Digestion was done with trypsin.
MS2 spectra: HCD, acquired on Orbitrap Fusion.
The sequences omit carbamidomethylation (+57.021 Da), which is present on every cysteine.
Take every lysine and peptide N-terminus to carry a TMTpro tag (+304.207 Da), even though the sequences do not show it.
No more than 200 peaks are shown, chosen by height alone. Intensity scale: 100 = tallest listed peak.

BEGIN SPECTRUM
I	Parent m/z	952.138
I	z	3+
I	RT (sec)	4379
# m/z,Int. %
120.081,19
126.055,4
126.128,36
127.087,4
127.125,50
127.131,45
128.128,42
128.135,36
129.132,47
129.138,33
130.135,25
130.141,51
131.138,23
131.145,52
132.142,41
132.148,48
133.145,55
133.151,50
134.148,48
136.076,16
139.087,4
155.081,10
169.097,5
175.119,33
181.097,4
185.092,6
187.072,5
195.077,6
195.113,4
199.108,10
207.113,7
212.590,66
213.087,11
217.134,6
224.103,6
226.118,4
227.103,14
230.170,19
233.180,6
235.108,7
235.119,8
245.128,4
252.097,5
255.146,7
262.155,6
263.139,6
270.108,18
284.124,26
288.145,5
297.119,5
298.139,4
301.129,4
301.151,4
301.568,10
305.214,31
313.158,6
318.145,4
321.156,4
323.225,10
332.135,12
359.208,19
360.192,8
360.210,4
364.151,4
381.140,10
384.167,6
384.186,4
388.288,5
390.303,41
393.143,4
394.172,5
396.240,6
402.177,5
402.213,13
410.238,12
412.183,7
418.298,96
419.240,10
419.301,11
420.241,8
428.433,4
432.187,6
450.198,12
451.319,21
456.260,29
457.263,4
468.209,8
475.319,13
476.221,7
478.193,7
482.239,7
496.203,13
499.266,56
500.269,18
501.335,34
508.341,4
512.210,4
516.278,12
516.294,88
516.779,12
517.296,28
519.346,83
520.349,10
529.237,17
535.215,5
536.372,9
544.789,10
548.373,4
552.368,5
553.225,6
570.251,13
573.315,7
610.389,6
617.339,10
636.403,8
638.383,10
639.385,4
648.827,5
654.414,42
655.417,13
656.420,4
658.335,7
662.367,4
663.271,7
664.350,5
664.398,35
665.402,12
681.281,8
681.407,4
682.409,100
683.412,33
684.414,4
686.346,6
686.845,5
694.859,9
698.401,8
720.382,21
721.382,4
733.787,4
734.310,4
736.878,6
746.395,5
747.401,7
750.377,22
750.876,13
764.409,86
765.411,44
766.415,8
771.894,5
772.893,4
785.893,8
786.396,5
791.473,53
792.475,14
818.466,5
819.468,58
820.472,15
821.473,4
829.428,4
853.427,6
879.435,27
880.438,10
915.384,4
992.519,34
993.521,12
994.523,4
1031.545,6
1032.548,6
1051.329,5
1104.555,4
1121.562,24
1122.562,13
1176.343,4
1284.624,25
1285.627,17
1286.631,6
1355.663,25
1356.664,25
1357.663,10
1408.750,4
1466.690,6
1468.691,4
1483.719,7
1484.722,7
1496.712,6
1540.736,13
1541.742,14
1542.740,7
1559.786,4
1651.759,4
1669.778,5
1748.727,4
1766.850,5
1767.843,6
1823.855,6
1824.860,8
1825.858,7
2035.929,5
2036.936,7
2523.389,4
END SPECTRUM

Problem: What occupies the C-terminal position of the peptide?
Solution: R, arginine.

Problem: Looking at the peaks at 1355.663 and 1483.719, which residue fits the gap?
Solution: Measured gap 128.056 versus residue mass 128.059: a match to glutamine (Q).

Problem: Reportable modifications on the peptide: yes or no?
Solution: None.

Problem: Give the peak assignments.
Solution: y1 (175.119); y3 (419.240); y4 (516.294); y5 (617.339); y6 (764.409); y7 (879.435); y8 (992.519); y9 (1121.562); y10 (1284.624); y11 (1355.663); y12 (1483.719); y13 (1540.736); y14 (1669.778); y15 (1766.850); y16 (1823.855); y18 (2035.929); b1 (418.298); b2 (519.346); b3 (682.409); b4 (819.468); b4 2+ (410.238); b6 (1031.545); b6 2+ (516.278); b7 2+ (544.789); b10 2+ (686.346); b11 2+ (750.377); b12 2+ (785.893); y3-NH3 (402.213); y4-NH3 (499.266); y6-H2O (746.395); y12-NH3 (1466.690); b2-H2O (501.335); b3-H2O (664.398); b9-H2O 2+ (648.827); a1 (390.303); a3 (654.414); a4 (791.473); GP-CO internal (127.087); GP internal (155.081); TP-H2O internal (181.097); PD-CO internal (185.092); EG internal (187.072); PP internal (195.113); TP internal (199.108); AY-CO internal (207.113); PD internal (213.087); PF-CO internal (217.134); PE internal (227.103); AY internal (235.108); HP internal (235.119); PF internal (245.128); PDG internal (270.108); GPE internal (284.124); YH internal (301.129); AYE internal (364.151); TYH-H2O internal (384.167); TYH internal (402.177); PEGQ internal (412.183); PDGPE internal (496.203); PDGPEG internal (553.225); immonium F (120.081); immonium Y (136.076); whole tag (305.214); reporter ion (126.128); reporter ion (127.125); reporter ion (127.131); reporter ion (128.128); reporter ion (128.135); reporter ion (129.132); reporter ion (129.138); reporter ion (130.135); reporter ion (130.141); reporter ion (131.138); reporter ion (131.145); reporter ion (132.142); reporter ion (132.148); reporter ion (133.145); reporter ion (133.151); reporter ion (134.148); b1 iso1 (419.301); y4-NH3 iso1 (500.269); b6 2+ iso1 (516.779); y4 iso1 (517.296); b2 iso1 (520.349); a3 iso1 (655.417); a3 iso2 (656.420); b3-H2O iso1 (665.402); b3 iso1 (683.412); b3 iso2 (684.414); b10 2+ iso1 (686.845); b11 2+ iso1 (750.876); y6 iso1 (765.411); y6 iso2 (766.415); b12 2+ iso1 (786.396); a4 iso1 (792.475); b4 iso1 (820.472); b4 iso2 (821.473); y7 iso1 (880.438); y8 iso1 (993.521); y8 iso2 (994.523); b6 iso1 (1032.548); y9 iso1 (1122.562); y10 iso1 (1285.627); y10 iso2 (1286.631); y11 iso1 (1356.664); y11 iso2 (1357.663); y12 iso1 (1484.722); y13 iso1 (1541.742); y13 iso2 (1542.740); y15 iso1 (1767.843); y16 iso1 (1824.860); y16 iso2 (1825.858); y18 iso1 (2036.936)

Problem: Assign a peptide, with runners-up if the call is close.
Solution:
  ITYHPDGPEGQAYEIDFTPPFR (confidence 0.99)

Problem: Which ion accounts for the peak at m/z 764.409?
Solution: Ion y6 is the peak at m/z 764.409: the last 6 residues (FTPPFR), charge 1+.

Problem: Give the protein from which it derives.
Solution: Lysine--tRNA ligase (Kars1, Q5XIM7), residues 400 to 421 (not unique: other genes encoding it, 1).

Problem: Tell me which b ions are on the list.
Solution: b1, b2, b3, b4, b6, b7, b10, b11 and b12.

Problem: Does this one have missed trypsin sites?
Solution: None present.